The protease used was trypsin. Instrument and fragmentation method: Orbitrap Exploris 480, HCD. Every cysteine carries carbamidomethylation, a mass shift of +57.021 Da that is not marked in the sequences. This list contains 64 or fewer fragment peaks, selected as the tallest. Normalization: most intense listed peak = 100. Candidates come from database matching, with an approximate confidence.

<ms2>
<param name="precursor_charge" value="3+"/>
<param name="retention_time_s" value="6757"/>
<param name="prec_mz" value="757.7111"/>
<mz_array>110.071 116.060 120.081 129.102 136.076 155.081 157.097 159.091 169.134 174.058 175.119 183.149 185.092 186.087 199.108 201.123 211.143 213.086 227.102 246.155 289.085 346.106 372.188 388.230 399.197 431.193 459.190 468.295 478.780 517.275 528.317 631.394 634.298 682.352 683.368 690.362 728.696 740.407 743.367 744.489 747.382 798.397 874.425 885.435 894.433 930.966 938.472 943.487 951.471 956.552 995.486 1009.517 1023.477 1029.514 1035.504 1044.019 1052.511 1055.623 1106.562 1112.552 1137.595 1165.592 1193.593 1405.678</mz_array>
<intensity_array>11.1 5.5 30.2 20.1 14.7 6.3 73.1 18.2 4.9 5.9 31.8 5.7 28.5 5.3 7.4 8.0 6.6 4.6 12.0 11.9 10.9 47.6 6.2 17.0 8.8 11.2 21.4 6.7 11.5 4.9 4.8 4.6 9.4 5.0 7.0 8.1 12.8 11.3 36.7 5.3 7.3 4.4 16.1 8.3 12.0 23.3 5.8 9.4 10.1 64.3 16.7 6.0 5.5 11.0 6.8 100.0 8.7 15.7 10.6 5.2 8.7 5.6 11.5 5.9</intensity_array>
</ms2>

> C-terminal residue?
Arginine, i.e. R.

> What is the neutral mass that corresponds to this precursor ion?
2270.111 Da, obtained as 3 × (m/z − 1.00728).

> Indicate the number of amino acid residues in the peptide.
The peptide has 20 residues.

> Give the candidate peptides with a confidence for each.
SPPELGERPDEIGFIMDNVR (highly likely)

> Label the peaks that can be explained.
- 1044.019: y18^2+
- 157.097: a2
- 175.119: y1
- 120.081: imm. F
- 185.092: b2
- 930.966: y16^2+
- 388.230: y3
- 995.486: y17^2+
- 874.425: y15^2+
- 728.696: y19^3+
- 227.102: int PE
- 1193.593: y10
- 951.471: y8
- 634.298: y5
- 199.108: int PE-CO
- 747.382: y6
- 1035.504: y18-NH3^2+
- 1405.678: y12
- 682.352: int PELGER
- 213.086: int PD